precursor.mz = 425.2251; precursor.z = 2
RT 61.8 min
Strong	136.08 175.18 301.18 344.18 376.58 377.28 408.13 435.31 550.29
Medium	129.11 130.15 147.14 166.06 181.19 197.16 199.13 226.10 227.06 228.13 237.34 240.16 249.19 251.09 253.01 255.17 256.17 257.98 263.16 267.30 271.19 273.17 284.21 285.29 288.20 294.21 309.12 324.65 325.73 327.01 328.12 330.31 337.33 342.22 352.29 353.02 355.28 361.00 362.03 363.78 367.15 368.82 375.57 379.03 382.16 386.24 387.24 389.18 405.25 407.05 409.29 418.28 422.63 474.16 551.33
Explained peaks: 129.11 y1-H2O; 147.14 y1; 249.19 a2; 377.28 y3; 474.16 y4
Leading candidate: EFVPTEK - 75%

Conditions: Sample source (organism): Saccharomyces cerevisiae. Peptides were generated by digestion with trypsin. Acquisition instrument: Orbitrap Fusion Lumos. Fragments were measured at unit resolution, so match them within 0.5 m/z.